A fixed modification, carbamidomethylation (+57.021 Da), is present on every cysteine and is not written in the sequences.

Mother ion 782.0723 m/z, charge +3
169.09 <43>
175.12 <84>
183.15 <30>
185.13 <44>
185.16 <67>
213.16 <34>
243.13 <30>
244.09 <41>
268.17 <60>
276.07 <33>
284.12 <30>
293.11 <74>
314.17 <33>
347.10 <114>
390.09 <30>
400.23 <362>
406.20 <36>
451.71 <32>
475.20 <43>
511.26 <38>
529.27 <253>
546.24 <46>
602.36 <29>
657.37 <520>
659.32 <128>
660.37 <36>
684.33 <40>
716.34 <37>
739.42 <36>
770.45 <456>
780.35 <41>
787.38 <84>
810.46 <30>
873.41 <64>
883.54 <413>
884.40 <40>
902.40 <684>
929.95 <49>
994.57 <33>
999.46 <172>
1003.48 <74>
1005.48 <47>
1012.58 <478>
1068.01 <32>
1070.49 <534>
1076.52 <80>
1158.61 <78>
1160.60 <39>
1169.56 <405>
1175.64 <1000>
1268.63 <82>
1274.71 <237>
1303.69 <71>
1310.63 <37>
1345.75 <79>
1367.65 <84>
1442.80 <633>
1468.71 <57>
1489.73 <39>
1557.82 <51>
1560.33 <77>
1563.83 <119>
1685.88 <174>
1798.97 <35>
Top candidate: KACDALGADPAVYELLKEPQR
P(correct): 0.99
Lower-ranked matches: none
Bonds covered: 16 of 20; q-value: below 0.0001
Labelled peaks: 1175.64: y9 | 902.40: b9 | 1442.80: y12 | 1070.49: b11 | 657.37: y5 | 1012.58: y8 | 770.45: y6 | 883.54: y7 | 1169.56: b12 | 400.23: y3 | 529.27: y4 | 1274.71: y10 | 1685.88: y15 | 999.46: b10 | 659.32: b6 | 347.10: internal ACD | 175.12: y1 | 787.38: b8 | 1345.75: y11 | 293.11: internal YE | 268.17: internal PAV | 1557.82: y13 | 546.24: b5 | 185.13: internal AL | 475.20: b4 | 244.09: internal GAD | 884.40: b9-H2O | 511.26: y4-H2O | 716.34: b7 | 406.20: internal YEL | 1798.97: y16 | 994.57: y8-H2O | 276.07: internal CD | 451.71: b9++ | 243.13: internal EL | 284.12: internal ADP

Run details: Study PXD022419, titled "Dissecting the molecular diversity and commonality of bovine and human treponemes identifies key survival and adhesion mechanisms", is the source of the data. Comparative genomics of bovine digital dermatitis treponemes, human treponemes and a bovine gastrointestinal treponeme, supported by shotgun proteomics of the sequenced strains grown in routine culture. Proteomes were used to confirm expression of genes unique to bovine strains, such as the phosphate utilisation cluster and the mannuronic acid sugar pathway. Sample details: organism: Treponema phagedenis; material: cell pellet. The peptides result from digestion with trypsin. Recorded on Q Exactive.